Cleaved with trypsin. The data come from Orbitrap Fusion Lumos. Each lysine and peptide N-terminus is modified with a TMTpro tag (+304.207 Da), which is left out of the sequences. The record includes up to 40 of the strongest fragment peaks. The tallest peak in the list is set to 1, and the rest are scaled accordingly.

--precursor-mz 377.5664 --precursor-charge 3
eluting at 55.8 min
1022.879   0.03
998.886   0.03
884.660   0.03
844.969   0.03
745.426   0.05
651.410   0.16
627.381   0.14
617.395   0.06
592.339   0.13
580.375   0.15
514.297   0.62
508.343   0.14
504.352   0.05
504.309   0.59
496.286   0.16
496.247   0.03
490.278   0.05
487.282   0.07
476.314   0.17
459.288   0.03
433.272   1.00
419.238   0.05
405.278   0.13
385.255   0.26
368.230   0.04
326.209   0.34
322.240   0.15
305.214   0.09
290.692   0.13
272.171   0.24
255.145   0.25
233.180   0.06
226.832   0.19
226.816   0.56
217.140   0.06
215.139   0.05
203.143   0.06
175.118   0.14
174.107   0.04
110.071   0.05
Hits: {"QALELPR": "99%"}
Modified residues: only the fixed ones
Monoisotopic mass: 1129.6780 Da
Matched intensity: 60%
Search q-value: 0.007
Observed mass: 1129.677 Da
Annotated peaks: y1 at 175.118; y2-NH3 at 255.145; y2 at 272.171; tag ion at 305.214; y3-NH3 at 368.230; y3 at 385.255; a1 at 405.278; b1 at 433.272; a2 at 476.314; b2-NH3 at 487.282; y4-H2O at 496.286; b2 at 504.309; y4 at 514.297; b3 at 617.395; y5 at 627.381